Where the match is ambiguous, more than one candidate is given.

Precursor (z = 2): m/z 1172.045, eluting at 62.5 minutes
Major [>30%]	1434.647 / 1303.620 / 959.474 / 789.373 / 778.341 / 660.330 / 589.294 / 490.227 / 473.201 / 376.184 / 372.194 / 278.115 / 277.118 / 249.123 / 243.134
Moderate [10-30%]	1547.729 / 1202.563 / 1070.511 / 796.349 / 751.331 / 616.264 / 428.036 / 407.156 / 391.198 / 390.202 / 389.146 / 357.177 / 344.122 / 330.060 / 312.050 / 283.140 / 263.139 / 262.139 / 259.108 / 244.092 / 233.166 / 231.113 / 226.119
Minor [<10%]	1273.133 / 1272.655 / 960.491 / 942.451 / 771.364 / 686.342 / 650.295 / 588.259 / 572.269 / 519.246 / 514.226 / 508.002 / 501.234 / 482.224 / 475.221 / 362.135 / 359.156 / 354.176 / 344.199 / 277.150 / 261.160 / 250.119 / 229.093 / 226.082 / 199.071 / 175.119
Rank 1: EFLENYLMTDQGLEAVNNDK (prob. 99%)
Modified residues: none
Matched intensity: 80%
Cleavages seen: 14 of 19
Precursor neutral mass: 2342.075 Da
Fragment matches: EN-H2O internal = 226.082, NN internal = 229.093, FL-CO internal = 233.166, LE internal = 243.134, EN internal = 244.092, a2 = 249.123, NY-CO internal = 250.119, b2-H2O = 259.108, FL internal = 261.160, y2 = 262.139, b2 = 277.118, NY internal = 278.115, NND internal = 344.122, LEN internal = 357.177, y3-NH3 = 359.156, b3-H2O = 372.194, y3 = 376.184, ENY-H2O internal = 389.146, b3 = 390.202, NYL internal = 391.198, ENY internal = 407.156, y4-NH3 = 473.201, y4 = 490.227, b4-H2O = 501.234, b4 = 519.246, y5-NH3 = 572.269, y5 = 589.294, b5-NH3 = 616.264, y6 = 660.330, y7-H2O = 771.364, b6-H2O = 778.341, y7 = 789.373, b6 = 796.349, y9-NH3 = 942.451, y9 = 959.474, y10-NH3 = 1070.511, y11 = 1202.563, y12 = 1303.620, y13 = 1434.647, y14 = 1547.729

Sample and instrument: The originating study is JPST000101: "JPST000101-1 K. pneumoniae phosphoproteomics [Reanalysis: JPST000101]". Sample species: Klebsiella pneumoniae. Sample details: extract: phosphopeptide enrichment. Digestion enzyme: trypsin. Measurements were performed with TripleTOF 5600 as the instrument.